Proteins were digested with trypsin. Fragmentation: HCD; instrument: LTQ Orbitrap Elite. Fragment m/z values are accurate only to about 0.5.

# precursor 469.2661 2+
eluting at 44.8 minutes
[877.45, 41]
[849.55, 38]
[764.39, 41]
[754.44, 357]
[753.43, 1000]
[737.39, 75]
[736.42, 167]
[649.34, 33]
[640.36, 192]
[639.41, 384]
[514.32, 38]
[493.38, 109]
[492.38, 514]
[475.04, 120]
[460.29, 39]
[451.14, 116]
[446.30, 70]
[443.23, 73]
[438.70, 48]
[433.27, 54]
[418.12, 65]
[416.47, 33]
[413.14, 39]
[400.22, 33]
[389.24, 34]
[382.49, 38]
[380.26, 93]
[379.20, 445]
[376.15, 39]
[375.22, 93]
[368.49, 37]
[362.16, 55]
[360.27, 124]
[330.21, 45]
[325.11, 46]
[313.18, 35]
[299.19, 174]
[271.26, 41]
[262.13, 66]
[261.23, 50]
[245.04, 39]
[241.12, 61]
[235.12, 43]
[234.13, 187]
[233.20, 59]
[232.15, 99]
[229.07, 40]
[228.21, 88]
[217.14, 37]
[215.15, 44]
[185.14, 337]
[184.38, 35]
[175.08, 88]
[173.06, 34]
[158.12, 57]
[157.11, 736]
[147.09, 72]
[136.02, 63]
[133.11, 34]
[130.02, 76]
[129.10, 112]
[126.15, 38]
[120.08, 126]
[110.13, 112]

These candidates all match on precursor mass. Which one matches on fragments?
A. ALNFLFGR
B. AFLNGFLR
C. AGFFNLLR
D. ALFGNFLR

Selected: A, ALNFLFGR. Ion matches (b and y): 10 for A, 5 for B, 3 for C and 5 for D.

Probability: 0.99
Assignments:
- immonium F, 120.08
- a2, 157.11
- y1, 175.08
- b2, 185.14
- y2-NH3, 215.15
- y2, 232.15
- a3, 271.26
- b3, 299.19
- y3-NH3, 362.16
- y3, 379.20
- y3 13C, 380.26
- b4, 446.30
- p-H2O++, 460.29
- y4, 492.38
- y4 13C, 493.38
- y5, 639.41
- y5 13C, 640.36
- y6-NH3, 736.42
- y6-NH3 13C, 737.39
- y6, 753.43
- y6 13C, 754.44
- y7-NH3, 849.55